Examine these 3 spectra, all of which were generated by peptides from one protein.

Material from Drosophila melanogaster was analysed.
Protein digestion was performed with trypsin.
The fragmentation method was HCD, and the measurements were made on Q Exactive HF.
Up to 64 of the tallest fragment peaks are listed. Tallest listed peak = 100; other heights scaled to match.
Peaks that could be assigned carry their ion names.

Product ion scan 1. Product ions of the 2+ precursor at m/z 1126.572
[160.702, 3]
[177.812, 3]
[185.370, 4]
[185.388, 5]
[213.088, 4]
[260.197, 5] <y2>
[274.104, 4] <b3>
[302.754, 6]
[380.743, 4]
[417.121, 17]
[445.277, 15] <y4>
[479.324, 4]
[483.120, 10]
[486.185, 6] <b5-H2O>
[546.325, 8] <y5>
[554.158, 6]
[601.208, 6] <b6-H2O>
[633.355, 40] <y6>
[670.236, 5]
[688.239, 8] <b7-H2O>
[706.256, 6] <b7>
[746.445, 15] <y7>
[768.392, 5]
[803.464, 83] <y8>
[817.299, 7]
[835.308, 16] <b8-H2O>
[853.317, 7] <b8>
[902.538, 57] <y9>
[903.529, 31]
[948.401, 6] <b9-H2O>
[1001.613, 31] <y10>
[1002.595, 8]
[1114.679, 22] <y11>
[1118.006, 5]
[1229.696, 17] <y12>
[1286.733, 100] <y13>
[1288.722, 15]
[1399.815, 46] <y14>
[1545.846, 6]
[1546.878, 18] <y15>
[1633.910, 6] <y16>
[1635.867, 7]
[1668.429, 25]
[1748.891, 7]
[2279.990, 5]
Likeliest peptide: SGETEDSFIGDLVVGLSTGQIK
Estimated confidence: confident, 99%
Could also be: nothing close

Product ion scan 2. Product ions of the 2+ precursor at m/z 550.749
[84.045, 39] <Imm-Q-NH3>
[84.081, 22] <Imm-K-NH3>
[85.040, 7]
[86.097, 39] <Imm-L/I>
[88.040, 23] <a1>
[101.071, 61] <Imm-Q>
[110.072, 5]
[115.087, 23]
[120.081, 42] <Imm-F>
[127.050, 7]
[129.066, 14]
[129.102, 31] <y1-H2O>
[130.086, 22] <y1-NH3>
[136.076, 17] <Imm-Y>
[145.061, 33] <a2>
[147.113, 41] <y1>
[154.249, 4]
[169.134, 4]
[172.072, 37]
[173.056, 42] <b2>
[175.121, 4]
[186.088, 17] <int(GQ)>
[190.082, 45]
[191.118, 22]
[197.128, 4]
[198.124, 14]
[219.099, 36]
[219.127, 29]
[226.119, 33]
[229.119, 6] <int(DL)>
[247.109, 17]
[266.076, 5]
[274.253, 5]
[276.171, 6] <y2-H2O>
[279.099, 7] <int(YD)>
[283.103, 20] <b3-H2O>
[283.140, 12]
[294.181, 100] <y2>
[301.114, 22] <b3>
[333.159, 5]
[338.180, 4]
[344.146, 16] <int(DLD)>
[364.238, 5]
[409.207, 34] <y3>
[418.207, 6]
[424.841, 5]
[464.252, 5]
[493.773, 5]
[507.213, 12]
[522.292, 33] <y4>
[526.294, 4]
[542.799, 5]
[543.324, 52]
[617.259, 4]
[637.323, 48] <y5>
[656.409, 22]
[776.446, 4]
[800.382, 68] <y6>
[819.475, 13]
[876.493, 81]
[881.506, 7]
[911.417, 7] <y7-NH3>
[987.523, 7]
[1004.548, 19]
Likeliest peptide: DGQYDLDFK
Estimated confidence: confident, 99%
Could also be: nothing close

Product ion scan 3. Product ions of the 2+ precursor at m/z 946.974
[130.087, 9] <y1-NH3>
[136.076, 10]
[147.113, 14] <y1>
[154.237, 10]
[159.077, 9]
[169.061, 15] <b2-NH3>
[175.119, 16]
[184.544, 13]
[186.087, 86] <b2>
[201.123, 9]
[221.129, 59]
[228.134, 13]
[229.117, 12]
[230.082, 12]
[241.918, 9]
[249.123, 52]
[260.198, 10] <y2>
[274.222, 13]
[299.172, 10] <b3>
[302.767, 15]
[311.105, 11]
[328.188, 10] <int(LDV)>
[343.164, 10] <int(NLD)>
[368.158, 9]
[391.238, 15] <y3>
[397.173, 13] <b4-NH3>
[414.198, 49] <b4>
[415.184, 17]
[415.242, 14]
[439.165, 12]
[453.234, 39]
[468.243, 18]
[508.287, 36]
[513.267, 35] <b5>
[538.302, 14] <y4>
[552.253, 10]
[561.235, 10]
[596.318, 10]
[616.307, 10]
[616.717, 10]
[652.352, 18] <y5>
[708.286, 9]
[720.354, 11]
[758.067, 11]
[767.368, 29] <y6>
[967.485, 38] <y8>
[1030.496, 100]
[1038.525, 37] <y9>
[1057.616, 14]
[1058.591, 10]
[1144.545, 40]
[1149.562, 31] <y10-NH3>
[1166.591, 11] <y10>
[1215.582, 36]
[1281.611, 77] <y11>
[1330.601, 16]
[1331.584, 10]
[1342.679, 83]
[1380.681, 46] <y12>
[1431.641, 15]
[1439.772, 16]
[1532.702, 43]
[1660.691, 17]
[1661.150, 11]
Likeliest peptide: ANLDVVDQASIDNFMIK
Estimated confidence: confident, 99%
Could also be: nothing close
Probable second peptide in the scan: TFITTDANPYFDSFVR, charge 2, m/z 947.46; its peaks: y1 at 175.119 | b2 at 249.123 | y4 at 508.287 | y8 at 1030.496 | y9 at 1144.545 | y10 at 1215.582 | y11 at 1330.601 | y13 at 1532.702

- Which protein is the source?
  Enolase (Eno, P15007).

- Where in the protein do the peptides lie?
  ANLDVVDQASIDNFMIK (147-163), DGQYDLDFK (321-329), SGETEDSFIGDLVVGLSTGQIK (441-462).

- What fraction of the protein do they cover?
  A total of 48 of 500 residues (10%).